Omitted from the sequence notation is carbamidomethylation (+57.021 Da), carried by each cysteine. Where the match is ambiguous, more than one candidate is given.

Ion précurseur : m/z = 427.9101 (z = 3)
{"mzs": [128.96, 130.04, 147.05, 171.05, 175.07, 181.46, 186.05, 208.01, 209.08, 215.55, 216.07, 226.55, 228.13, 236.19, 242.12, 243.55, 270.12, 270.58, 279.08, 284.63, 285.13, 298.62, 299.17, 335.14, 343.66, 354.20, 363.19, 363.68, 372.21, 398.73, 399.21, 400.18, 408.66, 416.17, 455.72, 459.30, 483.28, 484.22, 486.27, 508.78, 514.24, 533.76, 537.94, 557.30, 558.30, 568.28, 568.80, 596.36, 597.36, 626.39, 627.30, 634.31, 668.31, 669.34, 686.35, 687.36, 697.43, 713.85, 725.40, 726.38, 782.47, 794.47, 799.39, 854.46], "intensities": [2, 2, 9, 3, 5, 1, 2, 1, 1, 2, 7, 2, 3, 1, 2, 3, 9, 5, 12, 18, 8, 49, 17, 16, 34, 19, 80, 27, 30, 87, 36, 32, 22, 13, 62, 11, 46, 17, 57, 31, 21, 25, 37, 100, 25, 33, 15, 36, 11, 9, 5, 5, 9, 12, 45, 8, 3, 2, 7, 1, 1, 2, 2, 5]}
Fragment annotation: {"147.05": "y1", "372.21": "y3", "486.27": "y4", "243.55": "y4 2+", "557.30": "y5", "279.08": "y5 2+", "686.35": "y6", "343.66": "y6 2+", "799.39": "y7", "533.76": "y10 2+", "216.07": "b2", "483.28": "b5", "242.12": "b5 2+", "596.36": "b6", "298.62": "b6 2+", "725.40": "b7", "363.19": "b7 2+", "398.73": "b8 2+", "455.72": "b9 2+", "568.28": "b11 2+", "130.04": "y1-NH3", "668.31": "y6-H2O", "669.34": "y6-NH3", "335.14": "y6-NH3 2+ or y6-H2O 2+", "354.20": "y3-H2O or b7-H2O 2+", "558.30": "y5 M+1", "597.36": "b6 M+1", "687.36": "y6 M+1", "726.38": "b7 M+1"}
Proposed peptide: SKVPALEANPQK
Match confidence: high, 99%
Close rivals: n/a
Mods: none
Calculated monoisotopic mass: 1280.7089 Da
Error: -0.3 ppm
Bonds covered: 7 of 11
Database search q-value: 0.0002

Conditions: Organism of origin: Acidithiobacillus caldus. Experimental condition: material: planktonic cells. Proteolytic enzyme: trypsin. Source instrument: LTQ Orbitrap Elite. MS2 resolution: low (0.5 m/z tolerance).